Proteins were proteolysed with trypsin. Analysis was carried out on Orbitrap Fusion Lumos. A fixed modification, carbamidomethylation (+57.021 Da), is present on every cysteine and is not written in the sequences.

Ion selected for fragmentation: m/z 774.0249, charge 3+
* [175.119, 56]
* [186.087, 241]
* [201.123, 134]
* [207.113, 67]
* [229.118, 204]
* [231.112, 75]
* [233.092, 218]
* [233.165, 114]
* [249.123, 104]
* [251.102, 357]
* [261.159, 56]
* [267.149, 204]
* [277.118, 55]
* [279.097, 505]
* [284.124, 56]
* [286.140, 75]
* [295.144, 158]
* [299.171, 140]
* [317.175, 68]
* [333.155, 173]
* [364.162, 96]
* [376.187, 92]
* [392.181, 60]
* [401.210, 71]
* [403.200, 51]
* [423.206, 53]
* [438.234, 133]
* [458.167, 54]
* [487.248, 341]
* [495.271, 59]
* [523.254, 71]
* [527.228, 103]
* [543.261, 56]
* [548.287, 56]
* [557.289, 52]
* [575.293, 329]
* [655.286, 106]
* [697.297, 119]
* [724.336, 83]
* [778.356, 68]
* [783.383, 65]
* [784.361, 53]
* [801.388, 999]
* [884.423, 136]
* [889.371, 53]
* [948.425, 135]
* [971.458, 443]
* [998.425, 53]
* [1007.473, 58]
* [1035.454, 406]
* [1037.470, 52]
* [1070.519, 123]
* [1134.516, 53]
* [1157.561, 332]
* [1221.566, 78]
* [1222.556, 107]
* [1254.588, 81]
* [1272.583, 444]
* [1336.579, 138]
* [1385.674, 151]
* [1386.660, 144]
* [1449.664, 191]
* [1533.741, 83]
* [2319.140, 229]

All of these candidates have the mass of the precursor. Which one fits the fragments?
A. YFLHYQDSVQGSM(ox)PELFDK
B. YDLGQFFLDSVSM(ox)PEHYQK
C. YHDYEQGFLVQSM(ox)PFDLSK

B; YDLGQFFLDSVSM(ox)PEHYQK.

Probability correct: 0.99
Fragment assignments:
438.234 → y3
575.293 → y4
801.388 → y6
948.425 → y7
1035.454 → y8
1134.516 → y9
1221.566 → y10
1336.579 → y11
1449.664 → y12
279.097 → b2
392.181 → b3
724.336 → b6
783.383 → y6-18
784.361 → y6-17
884.423 → y7-64
971.458 → y8-64
1070.519 → y9-64
1157.561 → y10-64
1272.583 → y11-64
1385.674 → y12-64
251.102 → a2
286.140 → internal-DLG
299.171 → internal-LGQ
333.155 → internal-GQF
364.162 → internal-PEH
376.187 → internal-FLD
423.206 → internal-QFF
523.254 → internal-FFLD
527.228 → internal-PEHY
655.286 → internal-PEHYQ